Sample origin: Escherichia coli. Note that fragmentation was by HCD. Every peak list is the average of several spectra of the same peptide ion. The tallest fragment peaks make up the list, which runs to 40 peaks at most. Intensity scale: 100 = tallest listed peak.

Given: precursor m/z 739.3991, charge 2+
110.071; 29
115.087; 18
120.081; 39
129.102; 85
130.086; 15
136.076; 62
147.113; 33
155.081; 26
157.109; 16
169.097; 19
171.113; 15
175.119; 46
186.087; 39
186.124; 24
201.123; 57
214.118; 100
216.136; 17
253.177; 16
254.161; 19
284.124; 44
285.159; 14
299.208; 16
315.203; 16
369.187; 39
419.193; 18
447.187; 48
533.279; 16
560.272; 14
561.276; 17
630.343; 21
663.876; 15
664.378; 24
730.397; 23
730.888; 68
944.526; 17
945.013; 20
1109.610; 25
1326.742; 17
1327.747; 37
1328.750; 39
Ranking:
  RPDLFNLNYLGR	90%
Modifications: none
Explained intensity: 28%
Backbone bonds with an ion: 3 of 11
From protein: Protein HtrL (htrL, P25666)
Order not shown by the fragments: R1-P2, L4-G11
Annotation: y1 = 175.119, y9 = 1109.610, b2 = 254.161, b3 = 369.187, y1-H2O = 157.109, precursor-H2O 2+ = 730.397, precursor-NH3 2+ = 730.888, Imm-F = 120.081, Imm-Y = 136.076